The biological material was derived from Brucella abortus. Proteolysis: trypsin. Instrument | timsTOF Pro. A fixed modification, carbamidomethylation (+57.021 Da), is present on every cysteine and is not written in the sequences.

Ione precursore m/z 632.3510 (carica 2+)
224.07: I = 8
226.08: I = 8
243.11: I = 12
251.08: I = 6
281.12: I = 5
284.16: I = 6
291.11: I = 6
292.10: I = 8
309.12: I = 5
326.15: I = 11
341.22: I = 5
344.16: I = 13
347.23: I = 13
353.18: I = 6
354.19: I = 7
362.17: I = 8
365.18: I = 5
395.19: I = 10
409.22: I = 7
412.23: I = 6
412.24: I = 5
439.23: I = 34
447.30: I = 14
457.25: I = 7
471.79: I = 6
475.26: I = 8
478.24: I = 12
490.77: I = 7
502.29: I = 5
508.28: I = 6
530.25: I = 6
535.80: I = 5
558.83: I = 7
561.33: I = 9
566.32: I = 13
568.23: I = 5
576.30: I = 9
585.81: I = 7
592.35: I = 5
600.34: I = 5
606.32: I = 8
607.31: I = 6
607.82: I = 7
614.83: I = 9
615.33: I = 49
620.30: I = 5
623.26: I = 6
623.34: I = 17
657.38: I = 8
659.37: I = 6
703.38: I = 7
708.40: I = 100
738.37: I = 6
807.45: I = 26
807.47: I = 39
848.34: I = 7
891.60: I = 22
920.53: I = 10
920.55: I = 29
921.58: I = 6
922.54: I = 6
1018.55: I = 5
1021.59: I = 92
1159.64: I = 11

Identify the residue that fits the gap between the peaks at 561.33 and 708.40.
Difference 147.07, in line with phenylalanine (F) (residue mass 147.07).

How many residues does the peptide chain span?
Its length is 11 residues.

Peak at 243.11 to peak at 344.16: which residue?
The distance between the peaks is 101.05, which fits the residue mass of threonine (T), 101.05.

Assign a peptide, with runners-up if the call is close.
NQTLVFDVLSK - confident

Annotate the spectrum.
- y6, 708.40
- y9, 1021.59
- b4-H2O, 439.23
- y8, 920.55
- y7, 807.45
- precursor-H2O²⁺, 623.34
- b3, 344.16
- y3, 347.23
- y10-H2O²⁺, 566.32
- b2, 243.11
- b3-H2O, 326.15
- y5, 561.33
- int(VFD), 362.17
- int(LVFD), 475.26
- b2-NH3, 226.08
- b6, 703.38
- y9-H2O²⁺, 502.29

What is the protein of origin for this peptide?
Transcriptional regulator, Fur family (BruAb2_1062, Q576J8), residues 16 to 26.